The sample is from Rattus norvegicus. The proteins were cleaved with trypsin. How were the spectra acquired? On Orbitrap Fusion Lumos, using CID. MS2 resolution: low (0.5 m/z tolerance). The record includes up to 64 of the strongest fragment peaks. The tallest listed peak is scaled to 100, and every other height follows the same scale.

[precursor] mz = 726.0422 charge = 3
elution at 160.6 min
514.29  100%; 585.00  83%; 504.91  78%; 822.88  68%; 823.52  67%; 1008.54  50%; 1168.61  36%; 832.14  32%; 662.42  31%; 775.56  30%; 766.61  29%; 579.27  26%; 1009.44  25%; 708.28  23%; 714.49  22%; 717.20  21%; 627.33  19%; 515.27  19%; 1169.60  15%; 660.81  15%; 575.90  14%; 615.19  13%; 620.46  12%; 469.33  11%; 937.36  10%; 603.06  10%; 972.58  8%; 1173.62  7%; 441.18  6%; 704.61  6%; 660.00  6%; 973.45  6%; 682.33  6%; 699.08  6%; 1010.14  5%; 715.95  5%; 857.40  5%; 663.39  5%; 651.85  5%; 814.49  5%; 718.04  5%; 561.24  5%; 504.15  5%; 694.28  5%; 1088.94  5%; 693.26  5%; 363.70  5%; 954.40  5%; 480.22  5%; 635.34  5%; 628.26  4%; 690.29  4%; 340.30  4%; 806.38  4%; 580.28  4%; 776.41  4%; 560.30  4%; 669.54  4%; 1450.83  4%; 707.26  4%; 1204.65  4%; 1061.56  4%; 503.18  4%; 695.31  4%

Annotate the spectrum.
y4 at 514.29, y5 +L at 627.33, y7 +ET at 857.40, y8 +D at 972.58, y10 +PV at 1168.61, y10(2+) at 585.00, y11(2+) +A at 620.46, y13 +PN at 1450.83, b2 +[TMT6plex]-SY at 480.22, b3 +V at 579.27, b6 +M[Oxidation]PN at 937.36, b6(2+) at 469.33, b7 +A at 1008.54, b7(2+) at 504.91, b9 +PV at 1204.65, b9(2+) at 603.06, b10(2+) +D at 660.81, b12(2+) +ET at 775.56, b13(2+) +L at 832.14, y10-H2O(2+) at 575.90, b3-H2O at 561.24, b4-H2O at 708.28, b11-H2O(2+) at 715.95, b12-H2O(2+) at 766.61, b13-H2O(2+) at 822.88, y13-H2O(2+) or y13-NH3(2+) at 717.20, y4 13C at 515.27, b3 13C at 580.28, y5 13C at 628.26, y8 13C at 973.45, b7 13C at 1009.44, y10 13C at 1169.60

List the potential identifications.
[TMT6plex]-SYVM[Oxidation]PNAPVDETLPLER
Estimated confidence: high, 99%